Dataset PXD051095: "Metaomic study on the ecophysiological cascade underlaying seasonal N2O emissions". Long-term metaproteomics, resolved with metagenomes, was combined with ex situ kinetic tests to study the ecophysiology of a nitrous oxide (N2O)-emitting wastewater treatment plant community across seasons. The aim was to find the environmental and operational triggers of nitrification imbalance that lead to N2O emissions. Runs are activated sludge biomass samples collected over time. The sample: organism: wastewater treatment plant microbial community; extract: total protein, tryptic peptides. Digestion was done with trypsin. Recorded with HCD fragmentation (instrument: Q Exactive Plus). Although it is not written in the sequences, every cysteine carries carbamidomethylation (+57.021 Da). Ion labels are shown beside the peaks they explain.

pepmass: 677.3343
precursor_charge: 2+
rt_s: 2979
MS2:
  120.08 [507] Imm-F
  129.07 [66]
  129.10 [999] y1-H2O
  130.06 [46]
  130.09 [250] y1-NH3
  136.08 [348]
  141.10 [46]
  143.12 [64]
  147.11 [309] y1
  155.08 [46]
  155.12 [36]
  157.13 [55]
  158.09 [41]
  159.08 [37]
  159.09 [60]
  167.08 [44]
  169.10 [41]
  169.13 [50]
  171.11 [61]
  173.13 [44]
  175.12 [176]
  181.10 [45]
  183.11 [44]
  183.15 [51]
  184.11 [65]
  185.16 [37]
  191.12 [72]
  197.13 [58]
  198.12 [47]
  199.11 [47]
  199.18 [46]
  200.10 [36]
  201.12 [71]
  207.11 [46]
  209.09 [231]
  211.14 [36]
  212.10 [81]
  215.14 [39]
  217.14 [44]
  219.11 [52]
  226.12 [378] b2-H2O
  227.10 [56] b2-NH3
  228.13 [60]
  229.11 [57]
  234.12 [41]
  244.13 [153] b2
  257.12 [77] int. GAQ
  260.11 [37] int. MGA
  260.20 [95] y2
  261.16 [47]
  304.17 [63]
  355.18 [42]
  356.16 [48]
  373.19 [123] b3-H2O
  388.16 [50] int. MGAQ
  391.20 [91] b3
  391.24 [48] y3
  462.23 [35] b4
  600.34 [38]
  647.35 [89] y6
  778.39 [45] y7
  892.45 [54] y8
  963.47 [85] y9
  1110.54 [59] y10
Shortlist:
* DKFANMGAQMLK (99%)
Calculated monoisotopic mass: 1352.6581 Da
Share of listed intensity explained: 56%
Bonds covered: 8 of 11
Precursor neutral mass: 1352.654 Da